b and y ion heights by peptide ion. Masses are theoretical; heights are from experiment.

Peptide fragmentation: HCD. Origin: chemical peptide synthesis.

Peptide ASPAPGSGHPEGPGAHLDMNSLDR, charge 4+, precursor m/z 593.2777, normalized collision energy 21
x:159.076, h:15, annotation:b_2 | x:175.119, h:1, annotation:y_1 | x:256.129, h:2, annotation:b_3
x:327.166, h:7, annotation:b_4 | x:424.219, h:1, annotation:b_5 | x:490.262, h:1, annotation:y_4
x:536.919, h:5, annotation:y_15+++ | x:550.761, h:1, annotation:y_9++ | x:568.273, h:1, annotation:b_7
x:625.294, h:1, annotation:b_8 | x:630.623, h:1, annotation:y_18+++ | x:649.631, h:3, annotation:y_19+++
x:681.982, h:100, annotation:y_20+++ | x:691.828, h:1, annotation:y_13++ | x:705.661, h:11, annotation:y_21+++
x:735.345, h:1, annotation:y_6 | x:738.012, h:64, annotation:y_22+++ | x:762.353, h:1, annotation:b_9
x:767.022, h:1, annotation:y_23+++ | x:804.875, h:3, annotation:y_15++ | x:850.372, h:1, annotation:y_7
x:963.456, h:1, annotation:y_8 | x:1022.469, h:1, annotation:y_20++

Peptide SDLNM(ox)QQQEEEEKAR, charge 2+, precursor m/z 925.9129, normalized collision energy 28
x:175.119, h:23, annotation:y_1 | x:203.066, h:6, annotation:b_2 | x:246.156, h:34, annotation:y_2
x:316.150, h:10, annotation:b_3 | x:374.251, h:28, annotation:y_3 | x:430.193, h:18, annotation:b_4
x:503.294, h:26, annotation:y_4 | x:573.773, h:1, annotation:y_9++ | x:577.229, h:22, annotation:b_5
x:632.336, h:24, annotation:y_5 | x:637.802, h:5, annotation:y_10++ | x:705.287, h:12, annotation:b_6
x:711.320, h:35, annotation:y_11++ | x:761.379, h:34, annotation:y_6 | x:768.341, h:66, annotation:y_12++
x:824.883, h:100, annotation:y_13++ | x:833.346, h:11, annotation:b_7 | x:882.397, h:7, annotation:y_14++
x:890.421, h:44, annotation:y_7 | x:961.404, h:6, annotation:b_8 | x:1018.480, h:61, annotation:y_8
x:1090.447, h:6, annotation:b_9 | x:1146.539, h:55, annotation:y_9 | x:1219.490, h:4, annotation:b_10
x:1274.597, h:48, annotation:y_10 | x:1348.532, h:3, annotation:b_11 | x:1421.633, h:11, annotation:y_11
x:1477.575, h:2, annotation:b_12 | x:1605.670, h:1, annotation:b_13 | x:1676.707, h:5, annotation:b_14

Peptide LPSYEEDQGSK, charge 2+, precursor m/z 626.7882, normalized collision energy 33
x:147.113, h:6, annotation:y_1 | x:211.144, h:17, annotation:b_2 | x:234.145, h:5, annotation:y_2
x:291.166, h:12, annotation:y_3 | x:298.176, h:6, annotation:b_3 | x:419.225, h:26, annotation:y_4
x:461.239, h:1, annotation:b_4 | x:478.204, h:2, annotation:y_8++ | x:521.720, h:1, annotation:y_9++
x:534.252, h:15, annotation:y_5 | x:570.246, h:100, annotation:y_10++ | x:590.282, h:1, annotation:b_5
x:663.294, h:23, annotation:y_6 | x:719.325, h:1, annotation:b_6 | x:792.337, h:38, annotation:y_7
x:834.352, h:3, annotation:b_7 | x:955.400, h:48, annotation:y_8 | x:1042.432, h:91, annotation:y_9
x:1139.485, h:19, annotation:y_10

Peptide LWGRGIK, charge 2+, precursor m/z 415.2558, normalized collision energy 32
x:147.113, h:11, annotation:y_1 | x:260.197, h:1, annotation:y_2 | x:300.171, h:5, annotation:b_2
x:317.218, h:2, annotation:y_3 | x:342.203, h:1, annotation:b_6++ | x:358.714, h:19, annotation:y_6++
x:473.319, h:2, annotation:y_4 | x:530.341, h:90, annotation:y_5 | x:570.315, h:10, annotation:b_5
x:683.399, h:7, annotation:b_6 | x:716.420, h:100, annotation:y_6

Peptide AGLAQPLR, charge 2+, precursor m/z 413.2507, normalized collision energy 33
x:129.066, h:7, annotation:b_2 | x:175.119, h:22, annotation:y_1 | x:242.150, h:31, annotation:b_3
x:288.203, h:3, annotation:y_2 | x:313.187, h:9, annotation:b_4 | x:385.256, h:76, annotation:y_3
x:513.314, h:43, annotation:y_4 | x:584.352, h:100, annotation:y_5 | x:697.436, h:12, annotation:y_6
x:754.457, h:17, annotation:y_7

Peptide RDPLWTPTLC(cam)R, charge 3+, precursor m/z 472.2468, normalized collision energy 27
x:175.119, h:5, annotation:y_1 | x:272.135, h:8, annotation:b_2 | x:323.671, h:46, annotation:y_5++
x:334.679, h:7, annotation:b_5++ | x:335.150, h:3, annotation:y_2 | x:369.188, h:6, annotation:b_3
x:374.195, h:6, annotation:y_6++ | x:385.203, h:5, annotation:b_6++ | x:448.234, h:11, annotation:y_3
x:482.272, h:40, annotation:b_4 | x:549.281, h:20, annotation:y_4 | x:646.334, h:100, annotation:y_5
x:668.352, h:38, annotation:b_5 | x:747.382, h:10, annotation:y_6 | x:769.399, h:17, annotation:b_6
x:933.461, h:1, annotation:y_7

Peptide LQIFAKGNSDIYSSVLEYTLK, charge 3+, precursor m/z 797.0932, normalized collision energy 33
x:147.113, h:12, annotation:y_1 | x:242.150, h:100, annotation:b_2 | x:260.197, h:14, annotation:y_2
x:355.234, h:20, annotation:b_3 | x:361.245, h:22, annotation:y_3 | x:502.302, h:4, annotation:b_4
x:524.308, h:27, annotation:y_4 | x:537.783, h:18, annotation:b_10++ | x:573.340, h:4, annotation:b_5
x:594.325, h:5, annotation:b_11++ | x:653.350, h:26, annotation:y_5 | x:701.434, h:3, annotation:b_6
x:719.372, h:3, annotation:b_13++ | x:758.456, h:3, annotation:b_7 | x:766.435, h:46, annotation:y_6
x:816.412, h:4, annotation:y_14++ | x:865.503, h:16, annotation:y_7 | x:908.970, h:6, annotation:y_16++
x:944.489, h:9, annotation:y_17++ | x:952.535, h:26, annotation:y_8 | x:1018.023, h:4, annotation:y_18++
x:1039.567, h:41, annotation:y_9 | x:1074.558, h:46, annotation:b_10 | x:1074.565, h:46, annotation:y_19++
x:1187.642, h:14, annotation:b_11 | x:1202.630, h:24, annotation:y_10 | x:1315.714, h:3, annotation:y_11
x:1688.838, h:5, annotation:y_15

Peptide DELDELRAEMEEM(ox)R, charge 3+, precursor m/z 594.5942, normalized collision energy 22
x:175.119, h:1, annotation:y_1 | x:245.077, h:41, annotation:b_2 | x:356.144, h:2, annotation:y_5++
x:358.161, h:8, annotation:b_3 | x:451.197, h:2, annotation:y_3 | x:473.188, h:2, annotation:b_4
x:534.234, h:9, annotation:y_8++ | x:536.251, h:1, annotation:b_9++ | x:590.776, h:13, annotation:y_9++
x:655.297, h:19, annotation:y_10++ | x:711.280, h:2, annotation:y_5 | x:712.811, h:68, annotation:y_11++
x:769.353, h:100, annotation:y_12++

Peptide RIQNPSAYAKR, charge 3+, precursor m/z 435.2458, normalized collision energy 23
x:175.119, h:5, annotation:y_1 | x:187.629, h:1, annotation:y_3++ | x:199.629, h:1, annotation:b_3++
x:256.651, h:6, annotation:b_4++ | x:269.161, h:16, annotation:y_4++ | x:270.192, h:3, annotation:b_2
x:303.214, h:4, annotation:y_2 | x:304.679, h:9, annotation:y_5++ | x:305.177, h:10, annotation:b_5++
x:348.195, h:1, annotation:y_6++ | x:348.693, h:13, annotation:b_6++ | x:374.251, h:19, annotation:y_3
x:384.212, h:2, annotation:b_7++ | x:396.722, h:45, annotation:y_7++ | x:398.251, h:16, annotation:b_3
x:453.743, h:2, annotation:y_8++ | x:465.743, h:2, annotation:b_8++ | x:512.294, h:100, annotation:b_4
x:537.314, h:59, annotation:y_4 | x:574.315, h:2, annotation:y_10++ | x:608.352, h:79, annotation:y_5
x:609.347, h:23, annotation:b_5 | x:695.383, h:20, annotation:y_6 | x:696.379, h:14, annotation:b_6
x:767.416, h:18, annotation:b_7 | x:792.436, h:7, annotation:y_7 | x:906.479, h:1, annotation:y_8
x:930.479, h:2, annotation:b_8 | x:1001.516, h:1, annotation:b_9

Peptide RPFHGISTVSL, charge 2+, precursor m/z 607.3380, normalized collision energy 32
x:110.071, h:11, annotation:immonium H | x:132.102, h:53, annotation:y_1 | x:219.134, h:100, annotation:y_2
x:298.159, h:36, annotation:b_5++ | x:354.701, h:58, annotation:b_6++ | x:398.217, h:43, annotation:b_7++
x:448.741, h:64, annotation:b_8++ | x:538.288, h:20, annotation:b_4 | x:541.791, h:76, annotation:b_10++
x:595.310, h:26, annotation:b_5 | x:708.394, h:59, annotation:b_6 | x:795.426, h:27, annotation:b_7
x:813.446, h:10, annotation:y_8 | x:896.474, h:61, annotation:b_8 | x:995.542, h:67, annotation:b_9

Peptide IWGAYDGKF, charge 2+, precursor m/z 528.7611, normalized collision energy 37
x:166.086, h:100, annotation:y_1 | x:294.181, h:25, annotation:y_2 | x:300.171, h:15, annotation:b_2
x:315.150, h:17, annotation:y_5++ | x:351.203, h:44, annotation:y_3 | x:466.230, h:27, annotation:y_4
x:472.219, h:14, annotation:y_8++ | x:629.293, h:18, annotation:y_5 | x:757.352, h:59, annotation:y_7
x:943.431, h:23, annotation:y_8

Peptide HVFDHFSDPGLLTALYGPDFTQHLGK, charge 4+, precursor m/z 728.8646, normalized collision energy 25
x:147.113, h:6, annotation:y_1 | x:204.134, h:25, annotation:y_2 | x:237.135, h:20, annotation:b_2
x:317.218, h:13, annotation:y_3 | x:318.648, h:27, annotation:b_5++ | x:392.182, h:32, annotation:b_6++
x:435.698, h:26, annotation:b_7++ | x:454.277, h:14, annotation:y_4 | x:473.243, h:6, annotation:y_8++
x:489.574, h:25, annotation:b_13+++ | x:493.212, h:100, annotation:b_8++ | x:499.230, h:7, annotation:b_4
x:513.253, h:12, annotation:b_14+++ | x:521.769, h:66, annotation:y_9++ | x:550.280, h:97, annotation:y_10++
x:550.947, h:17, annotation:b_15+++ | x:570.249, h:31, annotation:b_10++ | x:605.302, h:6, annotation:b_16+++
x:626.791, h:73, annotation:b_11++ | x:631.812, h:58, annotation:y_11++ | x:636.289, h:20, annotation:b_5
x:643.347, h:24, annotation:y_18+++ | x:683.333, h:62, annotation:b_12++ | x:683.383, h:12, annotation:y_6
x:688.354, h:23, annotation:y_12++ | x:723.872, h:19, annotation:y_13++ | x:733.857, h:39, annotation:b_13++
x:769.375, h:100, annotation:b_14++ | x:774.396, h:36, annotation:y_14++ | x:805.409, h:9, annotation:y_22+++
x:825.917, h:75, annotation:b_15++ | x:830.452, h:15, annotation:y_7 | x:830.938, h:22, annotation:y_15++
x:887.480, h:5, annotation:y_16++ | x:892.775, h:19, annotation:y_24+++ | x:907.449, h:19, annotation:b_16++
x:915.991, h:12, annotation:y_17++ | x:935.960, h:26, annotation:b_17++ | x:945.479, h:11, annotation:y_8
x:964.517, h:62, annotation:y_18++ | x:985.416, h:27, annotation:b_8 | x:1022.031, h:11, annotation:y_19++
x:1042.532, h:91, annotation:y_9 | x:1065.547, h:13, annotation:y_20++ | x:1099.553, h:96, annotation:y_10
x:1252.575, h:8, annotation:b_11 | x:1262.616, h:46, annotation:y_11 | x:1375.700, h:8, annotation:y_12

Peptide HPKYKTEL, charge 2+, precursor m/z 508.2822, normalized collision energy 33
x:132.102, h:10, annotation:y_1 | x:235.119, h:65, annotation:b_2 | x:261.145, h:5, annotation:y_2
x:327.690, h:6, annotation:b_5++ | x:362.192, h:6, annotation:y_3 | x:378.214, h:8, annotation:b_6++
x:439.753, h:70, annotation:y_7++ | x:442.735, h:50, annotation:b_7++ | x:490.287, h:27, annotation:y_4
x:653.350, h:36, annotation:y_5 | x:654.372, h:17, annotation:b_5 | x:781.445, h:34, annotation:y_6
x:878.498, h:100, annotation:y_7 | x:884.462, h:7, annotation:b_7

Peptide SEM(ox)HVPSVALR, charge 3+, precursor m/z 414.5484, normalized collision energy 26
x:175.119, h:16, annotation:y_1 | x:180.124, h:3, annotation:y_3++ | x:217.082, h:12, annotation:b_2
x:229.658, h:3, annotation:y_4++ | x:251.092, h:5, annotation:b_4++ | x:288.203, h:17, annotation:y_2
x:300.626, h:5, annotation:b_5++ | x:321.700, h:67, annotation:y_6++ | x:349.152, h:4, annotation:b_6++
x:359.240, h:84, annotation:y_3 | x:364.117, h:5, annotation:b_3 | x:371.235, h:1, annotation:y_7++
x:392.668, h:5, annotation:b_7++ | x:439.764, h:3, annotation:y_8++ | x:442.203, h:1, annotation:b_8++
x:458.309, h:42, annotation:y_4 | x:501.176, h:50, annotation:b_4 | x:513.282, h:16, annotation:y_9++
x:545.341, h:61, annotation:y_5 | x:577.803, h:3, annotation:y_10++ | x:600.245, h:45, annotation:b_5
x:642.393, h:100, annotation:y_6 | x:697.297, h:1, annotation:b_6 | x:741.462, h:7, annotation:y_7
x:784.329, h:9, annotation:b_7 | x:878.521, h:2, annotation:y_8 | x:883.398, h:1, annotation:b_8